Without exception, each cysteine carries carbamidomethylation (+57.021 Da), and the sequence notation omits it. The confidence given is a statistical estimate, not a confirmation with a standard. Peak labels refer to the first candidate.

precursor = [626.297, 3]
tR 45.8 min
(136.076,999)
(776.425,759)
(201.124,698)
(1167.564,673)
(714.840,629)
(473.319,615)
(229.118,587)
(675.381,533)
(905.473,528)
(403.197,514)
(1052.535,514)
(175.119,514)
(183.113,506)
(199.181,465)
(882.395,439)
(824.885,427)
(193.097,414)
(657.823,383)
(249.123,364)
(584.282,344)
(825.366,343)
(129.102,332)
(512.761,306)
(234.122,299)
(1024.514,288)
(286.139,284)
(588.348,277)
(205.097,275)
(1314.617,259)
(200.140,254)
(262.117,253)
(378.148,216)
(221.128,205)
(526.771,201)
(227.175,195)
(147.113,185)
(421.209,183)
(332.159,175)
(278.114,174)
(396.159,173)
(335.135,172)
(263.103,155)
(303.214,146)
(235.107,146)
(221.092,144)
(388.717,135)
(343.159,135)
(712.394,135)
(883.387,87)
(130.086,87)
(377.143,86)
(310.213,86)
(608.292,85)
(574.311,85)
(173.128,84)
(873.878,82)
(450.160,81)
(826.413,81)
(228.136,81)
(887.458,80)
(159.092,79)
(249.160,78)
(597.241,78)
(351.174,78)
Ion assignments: 136.076 (immonium Y); 175.119 (y1); 193.097 (internal GY-28); 200.140 (y3-17^2+); 201.124 (a2); 221.092 (internal GY); 229.118 (b2); 234.122 (internal NF-28); 235.107 (internal FD-28); 262.117 (internal NF); 263.103 (internal FD); 278.114 (internal YN); 286.139 (b3); 303.214 (y2); 335.135 (internal GYN); 377.143 (internal NFD); 388.717 (y7^2+); 450.160 (internal DGYN); 473.319 (y4); 526.771 (y9^2+); 584.282 (y10^2+); 588.348 (y5); 657.823 (y11^2+); 675.381 (y6); 714.840 (y12^2+); 776.425 (y7); 824.885 (y14^2+); 873.878 (y15-17^2+); 882.395 (y15^2+); 887.458 (y8-18); 905.473 (y8); 1052.535 (y9); 1167.564 (y10); 1314.617 (y11)
Best candidate: LDGYNFDFETSN[Deamidated]GIKR
Certainty: 99%
Mods: deamidation on N12; Formula: C83H121N21O29; Theoretical neutral mass: 1875.8639 Da; Share of listed intensity explained: 67%; Backbone bonds with an ion: 14 of 15; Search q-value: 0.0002; Taxon: Psylliodes chrysocephalus

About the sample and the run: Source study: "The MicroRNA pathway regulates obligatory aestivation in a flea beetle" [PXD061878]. The sample was prepared from Psylliodes chrysocephalus. The sample: material: whole body, adult females (pool of 4). Enzyme used for proteolysis: trypsin. The mass spectrometer used was Q Exactive, with HCD as the fragmentation method.